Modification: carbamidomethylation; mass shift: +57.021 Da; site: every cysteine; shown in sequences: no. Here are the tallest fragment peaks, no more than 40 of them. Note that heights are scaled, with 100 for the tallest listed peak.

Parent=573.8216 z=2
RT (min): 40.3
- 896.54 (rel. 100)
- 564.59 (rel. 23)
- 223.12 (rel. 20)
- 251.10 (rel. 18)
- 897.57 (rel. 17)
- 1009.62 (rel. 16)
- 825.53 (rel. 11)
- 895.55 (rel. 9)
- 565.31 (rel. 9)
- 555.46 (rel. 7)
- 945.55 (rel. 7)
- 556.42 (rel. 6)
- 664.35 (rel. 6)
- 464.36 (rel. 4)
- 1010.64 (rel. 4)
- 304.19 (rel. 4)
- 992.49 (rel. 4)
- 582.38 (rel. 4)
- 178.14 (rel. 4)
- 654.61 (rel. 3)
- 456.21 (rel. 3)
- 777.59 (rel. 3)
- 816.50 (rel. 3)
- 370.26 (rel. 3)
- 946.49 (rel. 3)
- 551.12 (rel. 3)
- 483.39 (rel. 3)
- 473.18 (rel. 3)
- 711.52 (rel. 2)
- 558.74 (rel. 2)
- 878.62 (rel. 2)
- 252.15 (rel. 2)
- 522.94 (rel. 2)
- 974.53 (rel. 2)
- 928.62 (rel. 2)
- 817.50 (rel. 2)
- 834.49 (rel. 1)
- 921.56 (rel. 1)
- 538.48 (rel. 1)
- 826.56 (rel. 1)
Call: HIANEVLGSAK(+8.01)
Confidence: confident, 99%
Could also be: none close
PTMs: a heavy SILAC label on K11 | Precursor mass error: +0.2 ppm | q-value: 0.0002 | Measured neutral mass: 1145.629 Da
Peaks accounted for:
  370.26 y4
  483.39 y5
  582.38 y6
  711.52 y7
  825.53 y8
  896.54 y9
  1009.62 y10
  251.10 b2
  664.35 b6
  777.59 b7
  834.49 b8
  921.56 b9
  878.62 y9-H2O
  304.19 b3-H2O
  816.50 b8-H2O
  974.53 b10-H2O
  223.12 a2
  826.56 y8 isotope
  897.57 y9 isotope
  1010.64 y10 isotope

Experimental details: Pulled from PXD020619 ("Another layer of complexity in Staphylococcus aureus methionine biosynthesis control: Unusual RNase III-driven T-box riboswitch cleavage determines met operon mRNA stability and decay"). Sample: Staphylococcus aureus subsp. aureus str. Newman. Proteolysis was carried out with trypsin. Fragmentation by CID. Low-resolution MS/MS; allow 0.5 m/z on fragment masses.